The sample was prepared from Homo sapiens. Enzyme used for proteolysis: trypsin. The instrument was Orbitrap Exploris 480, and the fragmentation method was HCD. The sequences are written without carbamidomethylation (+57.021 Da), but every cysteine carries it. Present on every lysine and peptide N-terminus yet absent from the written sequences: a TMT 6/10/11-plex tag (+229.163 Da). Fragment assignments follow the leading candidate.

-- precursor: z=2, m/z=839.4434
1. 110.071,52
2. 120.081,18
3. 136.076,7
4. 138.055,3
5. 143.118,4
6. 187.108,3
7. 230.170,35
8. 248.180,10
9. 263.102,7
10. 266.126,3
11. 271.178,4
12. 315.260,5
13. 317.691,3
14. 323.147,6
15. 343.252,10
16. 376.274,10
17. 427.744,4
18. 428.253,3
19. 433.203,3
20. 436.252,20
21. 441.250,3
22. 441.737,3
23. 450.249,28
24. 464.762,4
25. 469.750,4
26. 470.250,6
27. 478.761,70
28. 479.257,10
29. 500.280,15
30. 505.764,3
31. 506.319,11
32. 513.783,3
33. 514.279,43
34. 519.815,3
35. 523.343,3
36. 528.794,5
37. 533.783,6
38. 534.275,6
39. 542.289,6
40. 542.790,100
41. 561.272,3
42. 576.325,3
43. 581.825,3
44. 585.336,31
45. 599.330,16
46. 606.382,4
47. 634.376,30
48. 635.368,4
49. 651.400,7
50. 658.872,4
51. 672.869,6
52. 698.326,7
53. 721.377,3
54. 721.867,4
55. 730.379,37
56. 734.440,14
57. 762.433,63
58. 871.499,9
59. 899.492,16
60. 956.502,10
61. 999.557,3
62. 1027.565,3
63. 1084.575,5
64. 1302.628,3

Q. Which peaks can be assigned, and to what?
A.
- b(1) +L, 343.252
- b(2) +Y, 506.319
- b(3) +Q, 634.376
- b(4) +Q, 762.433
- b(5) +H, 899.492
- b(6) +G, 956.502
- b(6)++, 478.761
- b(7)++ +A, 514.279
- b(8) +G, 1084.575
- b(8)++, 542.790
- b(9)++ +L, 599.330
- b(10)++ +F, 672.869
- b(11)++ +D, 730.379
- b(6)-H2O++, 469.750
- b(6)-NH3++, 470.250
- b(7)-NH3++, 505.764
- b(8)-H2O++, 533.783
- b(8)-NH3++, 534.275
- b(11)-H2O++, 721.377
- b(11)-NH3++, 721.867
- a(1), 315.260
- a(3), 606.382
- a(4), 734.440
- a(5), 871.499
- FD internal, 263.102
- QH internal, 266.126
- QHG internal, 323.147
- immonium H, 110.071
- immonium F, 120.081
- immonium Y, 136.076
- intact tag, 230.170

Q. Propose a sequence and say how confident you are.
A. LYQQHGAGLFDVT
Est. probability: 99%

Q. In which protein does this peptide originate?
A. Tripeptidyl-peptidase 1 (TPP1, O14773), residues 507 to 519.

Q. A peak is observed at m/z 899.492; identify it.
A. The ion observed at m/z 899.492 is b(5). It represents the first 5 residues (LYQQH), charge 1+.

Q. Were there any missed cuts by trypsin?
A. Missed sites: 0.

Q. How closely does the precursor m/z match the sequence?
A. Calculated m/z: 839.4435; error: -0.2 ppm.